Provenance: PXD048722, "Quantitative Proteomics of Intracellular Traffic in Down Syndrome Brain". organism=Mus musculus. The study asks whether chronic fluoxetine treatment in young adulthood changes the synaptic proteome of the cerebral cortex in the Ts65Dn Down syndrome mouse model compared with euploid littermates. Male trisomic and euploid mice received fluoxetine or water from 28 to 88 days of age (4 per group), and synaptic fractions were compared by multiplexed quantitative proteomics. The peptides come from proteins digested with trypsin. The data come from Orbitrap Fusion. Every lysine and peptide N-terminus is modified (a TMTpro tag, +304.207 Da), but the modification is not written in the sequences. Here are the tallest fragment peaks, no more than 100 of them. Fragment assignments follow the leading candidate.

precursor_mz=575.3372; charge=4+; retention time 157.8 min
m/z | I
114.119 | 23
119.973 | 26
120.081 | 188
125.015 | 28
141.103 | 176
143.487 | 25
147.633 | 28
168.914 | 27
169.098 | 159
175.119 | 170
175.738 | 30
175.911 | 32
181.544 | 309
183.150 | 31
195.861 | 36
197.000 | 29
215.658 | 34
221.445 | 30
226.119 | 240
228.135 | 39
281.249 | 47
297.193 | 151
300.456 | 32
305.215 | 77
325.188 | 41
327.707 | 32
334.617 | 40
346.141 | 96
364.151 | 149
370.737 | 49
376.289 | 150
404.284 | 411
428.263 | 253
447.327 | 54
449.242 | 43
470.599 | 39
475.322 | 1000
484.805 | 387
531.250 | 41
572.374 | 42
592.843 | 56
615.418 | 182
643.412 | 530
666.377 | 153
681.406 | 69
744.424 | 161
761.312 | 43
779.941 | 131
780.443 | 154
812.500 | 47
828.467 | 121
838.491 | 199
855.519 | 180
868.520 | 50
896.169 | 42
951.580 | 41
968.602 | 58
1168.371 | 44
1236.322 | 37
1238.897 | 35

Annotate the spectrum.
y1 at 175.119, y7 at 855.519, y7++ at 428.263, y8 at 968.602, y8++ at 484.805, y10++ at 592.843, y11++ at 666.377, y13++ at 744.424, y14++ at 779.941, y15++ at 828.467, b1 at 404.284, b2 at 475.322, b3 at 572.374, b4 at 643.412, b7 at 868.520, y7-NH3 at 838.491, y8-NH3 at 951.580, a1 at 376.289, a2 at 447.327, a4 at 615.418, internal AP-CO at 141.103, internal AP at 169.098, internal PAG at 226.119, internal NI at 228.135, internal PAGV at 325.188, internal FTD-H2O at 346.141, internal FTD at 364.151, internal PISNIR at 681.406, imm F at 120.081, cleaved tag at 305.215, y14++ M+1 at 780.443

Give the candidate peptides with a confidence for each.
VAPAPAGVFTDIPISNIRR [99%]

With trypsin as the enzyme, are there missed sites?
1 missed, following R18.

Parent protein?
Dihydrolipoyllysine-residue acetyltransferase component of pyruvate dehydrogenase complex, mitochondrial (Dlat, Q8BMF4), residues 407 to 425.

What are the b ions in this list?
b1, b2, b3, b4 and b7.

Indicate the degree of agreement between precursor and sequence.
The theoretical value, m/z 575.3368, yields a relative error of +0.7 ppm.